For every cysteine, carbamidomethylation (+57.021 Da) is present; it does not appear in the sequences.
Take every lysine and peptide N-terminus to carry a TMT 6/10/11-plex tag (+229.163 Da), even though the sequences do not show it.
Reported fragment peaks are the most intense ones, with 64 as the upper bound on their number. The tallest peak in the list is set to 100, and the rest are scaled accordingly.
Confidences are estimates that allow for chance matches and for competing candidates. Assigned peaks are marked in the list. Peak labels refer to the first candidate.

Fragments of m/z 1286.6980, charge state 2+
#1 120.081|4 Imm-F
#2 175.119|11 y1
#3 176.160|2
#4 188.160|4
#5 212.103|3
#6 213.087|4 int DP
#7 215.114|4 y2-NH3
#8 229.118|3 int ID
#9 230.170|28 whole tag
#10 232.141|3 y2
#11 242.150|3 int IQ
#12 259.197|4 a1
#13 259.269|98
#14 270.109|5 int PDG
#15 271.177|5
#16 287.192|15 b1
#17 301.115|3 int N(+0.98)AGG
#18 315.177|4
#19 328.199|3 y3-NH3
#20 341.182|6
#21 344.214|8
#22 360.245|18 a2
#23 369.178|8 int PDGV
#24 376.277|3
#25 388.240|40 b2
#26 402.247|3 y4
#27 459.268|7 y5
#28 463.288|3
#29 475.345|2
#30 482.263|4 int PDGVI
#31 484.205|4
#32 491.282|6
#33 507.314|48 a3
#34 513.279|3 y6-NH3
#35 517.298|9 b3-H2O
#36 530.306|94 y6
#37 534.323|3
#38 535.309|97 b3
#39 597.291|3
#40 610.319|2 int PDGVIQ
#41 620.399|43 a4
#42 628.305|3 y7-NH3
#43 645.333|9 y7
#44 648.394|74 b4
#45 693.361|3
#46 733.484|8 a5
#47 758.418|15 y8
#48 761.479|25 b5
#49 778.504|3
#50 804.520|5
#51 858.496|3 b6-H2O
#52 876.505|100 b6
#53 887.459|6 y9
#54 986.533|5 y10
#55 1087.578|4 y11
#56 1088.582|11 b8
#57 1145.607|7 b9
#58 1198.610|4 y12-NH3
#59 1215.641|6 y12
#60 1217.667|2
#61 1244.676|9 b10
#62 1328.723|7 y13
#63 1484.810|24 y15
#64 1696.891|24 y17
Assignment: GTFIIDPDGVIQTVEIN(+0.98)AGGIGR
Assignment confidence: near certain
PTMs: deamidation on N17
Elemental formula: C111[13C]4H187N28[15N]O37
Calculated mass: 2571.3747 Da
Share of listed intensity explained: 83%
Source protein: Alkyl hydroperoxide reductase C (ahpC, P80239)
Location: 121-143

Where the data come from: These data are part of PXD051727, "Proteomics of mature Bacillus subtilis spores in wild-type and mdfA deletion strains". The sample analysed here came from Bacillus subtilis PY79. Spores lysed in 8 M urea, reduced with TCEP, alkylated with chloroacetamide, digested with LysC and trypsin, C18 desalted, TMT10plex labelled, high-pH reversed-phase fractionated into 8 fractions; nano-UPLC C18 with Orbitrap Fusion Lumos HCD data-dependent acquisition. The digesting enzyme was trypsin.